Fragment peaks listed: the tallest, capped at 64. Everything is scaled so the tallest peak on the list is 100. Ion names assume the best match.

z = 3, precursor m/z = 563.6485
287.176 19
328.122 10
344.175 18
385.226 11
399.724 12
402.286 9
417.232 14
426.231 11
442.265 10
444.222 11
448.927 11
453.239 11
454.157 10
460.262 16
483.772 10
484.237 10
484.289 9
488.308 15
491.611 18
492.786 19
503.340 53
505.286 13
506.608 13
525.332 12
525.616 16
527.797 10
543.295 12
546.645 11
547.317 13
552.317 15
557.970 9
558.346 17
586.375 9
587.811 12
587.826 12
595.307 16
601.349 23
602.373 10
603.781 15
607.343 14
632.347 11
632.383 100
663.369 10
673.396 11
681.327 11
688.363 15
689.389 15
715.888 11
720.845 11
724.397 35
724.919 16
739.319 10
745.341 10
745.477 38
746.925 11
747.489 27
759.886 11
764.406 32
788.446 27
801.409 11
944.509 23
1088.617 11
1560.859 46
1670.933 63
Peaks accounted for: y3 +VKR (402.286) | y4 +T (503.340) | y5 +E (632.383) | y6 +L (745.477) | y9 +SQQ (1088.617) | y12²⁺ +MDI (724.397) | y13 +L (1560.859) | b5 (601.349) | b6 +S (688.363) | b8 +QQ (944.509) | y8-NH3²⁺ (492.786) | y12-NH3²⁺ (715.888) | b7-H2O²⁺ (399.724) | precursor-NH3³⁺ (557.970)
Sequence: KLMDISQQLETVKR [0.90]
Monoisotopic mass: 1687.9291 Da; Precursor error: -3.2 ppm; Share of listed intensity explained: 36%

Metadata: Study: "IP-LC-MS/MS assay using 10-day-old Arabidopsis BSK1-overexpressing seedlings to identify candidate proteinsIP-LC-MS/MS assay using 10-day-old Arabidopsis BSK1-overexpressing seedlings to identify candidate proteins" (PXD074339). In terms of species, the sample is from Arabidopsis thaliana. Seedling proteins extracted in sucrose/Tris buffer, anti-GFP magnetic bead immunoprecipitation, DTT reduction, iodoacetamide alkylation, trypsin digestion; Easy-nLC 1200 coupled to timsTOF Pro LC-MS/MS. Recorded for this sample: material: seedlings; time: 10 days; extract: anti-GFP immunoprecipitation. The protease here was trypsin. Instrument: timsTOF Pro (fragmentation by CID).